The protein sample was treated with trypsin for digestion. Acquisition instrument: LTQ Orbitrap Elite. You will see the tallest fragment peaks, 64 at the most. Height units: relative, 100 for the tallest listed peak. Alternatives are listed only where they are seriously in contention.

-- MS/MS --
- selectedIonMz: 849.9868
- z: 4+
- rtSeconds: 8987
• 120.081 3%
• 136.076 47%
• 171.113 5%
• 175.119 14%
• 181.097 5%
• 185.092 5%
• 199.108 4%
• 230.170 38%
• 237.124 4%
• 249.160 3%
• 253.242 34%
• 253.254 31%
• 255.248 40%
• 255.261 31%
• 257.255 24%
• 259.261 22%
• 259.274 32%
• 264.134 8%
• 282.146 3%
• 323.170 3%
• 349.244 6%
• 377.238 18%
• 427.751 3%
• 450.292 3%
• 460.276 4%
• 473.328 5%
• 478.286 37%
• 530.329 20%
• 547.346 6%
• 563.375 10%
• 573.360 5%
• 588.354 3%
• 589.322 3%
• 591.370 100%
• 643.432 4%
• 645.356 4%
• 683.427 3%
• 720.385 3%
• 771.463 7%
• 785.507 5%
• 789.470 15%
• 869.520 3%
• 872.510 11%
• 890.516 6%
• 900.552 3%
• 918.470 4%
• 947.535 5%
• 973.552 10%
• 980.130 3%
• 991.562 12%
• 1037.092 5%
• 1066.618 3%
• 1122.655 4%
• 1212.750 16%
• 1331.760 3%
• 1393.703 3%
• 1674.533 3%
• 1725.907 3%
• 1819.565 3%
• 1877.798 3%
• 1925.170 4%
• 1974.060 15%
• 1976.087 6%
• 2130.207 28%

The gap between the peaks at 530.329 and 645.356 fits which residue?
The separation is 115.027, consistent with aspartate (D) at residue mass 115.027.

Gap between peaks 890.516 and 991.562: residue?
The gap equals 101.046 and corresponds to threonine (T), which has a residue mass of 101.048.

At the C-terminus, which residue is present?
Arginine, symbol R.

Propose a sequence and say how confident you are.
{"(tmt)-FTLPTTTYIGGSETEK(tmt)PLK(tmt)DIIER": "near certain"}

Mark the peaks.
120.081 imm F; 136.076 imm Y; 171.113 internal-IG; 175.119 y1; 181.097 internal-PT-H2O; 199.108 internal-PT; 230.170 tag ion; 349.244 a1; 377.238 b1; 450.292 a2; 460.276 b2-H2O; 478.286 b2; 530.329 y4; 563.375 a3; 573.360 b3-H2O; 588.354 internal-TEK(tmt); 591.370 b3; 645.356 y5; 683.427 internal-PLK(tmt)D; 771.463 b5-H2O; 785.507 y9^2; 789.470 b5; 872.510 b6-H2O; 890.516 b6; 900.552 y11^2; 973.552 b7-H2O; 991.562 b7; 1037.092 y14^2; 1212.750 y8; 2130.207 y15

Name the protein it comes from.
2-oxoglutarate dehydrogenase, mitochondrial (MGAL_10B090584, A0A8B6D0A9), residues 161 to 184.